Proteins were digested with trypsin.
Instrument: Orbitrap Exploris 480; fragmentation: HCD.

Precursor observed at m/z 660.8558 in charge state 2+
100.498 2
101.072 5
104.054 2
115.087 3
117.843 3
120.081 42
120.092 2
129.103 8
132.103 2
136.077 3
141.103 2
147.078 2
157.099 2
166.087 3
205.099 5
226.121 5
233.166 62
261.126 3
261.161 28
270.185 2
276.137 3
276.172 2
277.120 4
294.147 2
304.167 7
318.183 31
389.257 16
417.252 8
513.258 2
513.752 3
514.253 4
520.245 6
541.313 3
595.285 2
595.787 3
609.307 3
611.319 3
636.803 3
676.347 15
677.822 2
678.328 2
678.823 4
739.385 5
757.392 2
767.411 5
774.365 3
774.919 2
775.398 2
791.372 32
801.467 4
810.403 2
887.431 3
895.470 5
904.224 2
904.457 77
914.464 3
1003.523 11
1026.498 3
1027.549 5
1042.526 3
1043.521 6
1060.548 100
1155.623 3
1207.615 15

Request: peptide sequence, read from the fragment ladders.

For the precursor at m/z 660.8558 in charge state 2+, the neutral mass is 1319.697 Da.

Starting from water plus a proton (19.018), the y series reads from the C-terminus:
y1 166.087: +147.069 = F
y2 294.147: +128.060 = Q
y4 520.245: +226.098 = a gap that may be E + P (this step gives no order)
y5 676.347: +156.102 = R
y6 791.372: +115.025 = D
y7 904.457: +113.085 = L/I
y8 1003.523: +99.066 = V
y9 1060.548: +57.025 = G
y10 1207.615: +147.067 = F
Remainder from the last y ion to MH+: 113.09 = L/I

The b-ion series, read from the N-terminus, with a start of 1.007 (one proton):
b2 261.161: +260.154 = a gap that may be F + L/I (this step gives no order)
b3 318.183: +57.022 = G
b4 417.252: +99.069 = V
b 801.467: +384.215 = an unread stretch
b 1155.623: +354.156 = an unread stretch
Gap from the last b ion to MH+ - H2O: 147.07 = F

Result: LFGVLDR<gap 226.098>QF, incomplete where a mass is shown. L stands for leucine or isoleucine, which have the same mass.

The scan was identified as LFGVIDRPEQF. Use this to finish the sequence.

- PE: calculated 226.095, observed 226.098
The peptide's calculated mass is 1319.687 Da.

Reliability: 0.99
Marked peaks: 166.087 is y1, 294.147 is y2, 520.245 is y4, 676.347 is y5, 791.372 is y6, 904.457 is y7, 1003.523 is y8, 1060.548 is y9, 1207.615 is y10, 261.161 is b2, 318.183 is b3, 417.252 is b4, 801.467 is b7, 1155.623 is b10, 276.137 is y2-H2O, 277.120 is y2-NH3, 887.431 is y7-NH3, 1043.521 is y9-NH3, 233.166 is a2, 389.257 is a4, 129.103 is internal-GV-CO, 157.099 is internal-GV, 205.099 is internal-FG, 270.185 is internal-GVI, 304.167 is internal-FGV, 101.072 is imm Q, 120.081 is imm F